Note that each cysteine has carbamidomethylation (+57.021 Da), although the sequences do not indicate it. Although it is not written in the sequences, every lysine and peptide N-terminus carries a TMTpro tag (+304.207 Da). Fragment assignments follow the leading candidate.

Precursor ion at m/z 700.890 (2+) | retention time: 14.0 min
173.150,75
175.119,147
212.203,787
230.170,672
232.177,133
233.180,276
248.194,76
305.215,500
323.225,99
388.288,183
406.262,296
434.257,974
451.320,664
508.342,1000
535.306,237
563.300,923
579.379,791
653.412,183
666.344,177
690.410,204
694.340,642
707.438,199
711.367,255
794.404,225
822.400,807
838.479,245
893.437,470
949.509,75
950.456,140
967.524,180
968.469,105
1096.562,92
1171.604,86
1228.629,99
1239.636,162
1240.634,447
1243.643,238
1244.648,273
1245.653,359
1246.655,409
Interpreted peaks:
* 305.22 = intact tag
* 406.26 = a1
* 434.26 = b1
* 451.32 = y1
* 508.34 = y2
* 535.31 = a2
* 563.30 = b2
* 579.38 = y3
* 666.34 = a3
* 690.41 = y4-NH3
* 694.34 = b3
* 707.44 = y4
* 794.40 = a4
* 822.40 = b4
* 838.48 = y5
* 893.44 = b5
* 949.51 = y6-H2O
* 950.46 = b6
* 967.52 = y6
Match: EEMQAGK
Confidence in the match: confident
Monoisotopic mass: 1399.7626 Da
Intensity explained: 63%
Backbone bonds with an ion: 6 of 6
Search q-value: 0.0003
Protein match: CCR4-NOT transcription complex, subunit 4 (Cnot4, A0ABZ3NNF0)
Residues: 226-232
Observed mass: 1399.765 Da
Residues whose order the peaks leave open: none

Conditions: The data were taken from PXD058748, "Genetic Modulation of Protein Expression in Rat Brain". The sample was taken from Rattus norvegicus. Sample details: material: whole brain. Protease: trypsin. Instrument used: Orbitrap Fusion. Fragmentation used: HCD.